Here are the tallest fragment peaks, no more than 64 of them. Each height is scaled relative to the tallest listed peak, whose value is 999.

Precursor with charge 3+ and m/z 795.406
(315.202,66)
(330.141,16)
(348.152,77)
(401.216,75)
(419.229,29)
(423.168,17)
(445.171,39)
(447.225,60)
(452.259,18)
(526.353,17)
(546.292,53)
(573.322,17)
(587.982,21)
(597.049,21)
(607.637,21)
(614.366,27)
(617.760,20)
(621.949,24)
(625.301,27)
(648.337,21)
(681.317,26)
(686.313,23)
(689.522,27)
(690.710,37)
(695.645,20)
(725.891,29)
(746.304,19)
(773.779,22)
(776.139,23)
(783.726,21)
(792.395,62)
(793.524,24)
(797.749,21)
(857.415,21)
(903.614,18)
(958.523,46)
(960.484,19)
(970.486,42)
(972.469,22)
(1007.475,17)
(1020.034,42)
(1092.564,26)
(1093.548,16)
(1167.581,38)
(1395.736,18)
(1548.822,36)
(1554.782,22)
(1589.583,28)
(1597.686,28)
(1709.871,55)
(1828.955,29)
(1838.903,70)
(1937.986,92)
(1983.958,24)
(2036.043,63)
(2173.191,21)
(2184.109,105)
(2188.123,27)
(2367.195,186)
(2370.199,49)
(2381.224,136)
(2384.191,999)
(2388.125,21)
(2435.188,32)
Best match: EAFVVEEWVKETHADLWPAK
Confidence: 0.90
Next best: none
Modifications: none | Elemental formula: C112H162N26O32 | Calculated mass: 2383.1848 Da | Share of listed intensity explained: 53% | Bond coverage: 9 of 19 | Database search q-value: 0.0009 | From protein: Coatomer subunit beta' (COPB2, P35606) | Location: 803-822 | Residues whose order the peaks leave open: E1-A2, E7-V9, E11-D15, L16-W17, P18-K20
Marked peaks: y(3) (315.202), y(5) (614.366), y(10) (1167.581), y(11)++ (648.337), y(14) (1709.871), y(15) (1838.903), y(16) (1937.986), y(18) (2184.109), y(18)++ (1092.564), b(3) (348.152), b(4) (447.225), b(5) (546.292), y(16)-H2O++ (960.484), b(3)-H2O (330.141), a(4) (419.229), p (2384.191), int(EEW) (445.171)

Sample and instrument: Biological source: Homo sapiens. The sample: strain: Caco-2; material: cells. Proteolysis was carried out with trypsin. Which instrument? Q Exactive. Fragment peaks have been charge-reduced to 1+ wherever their charge could be determined.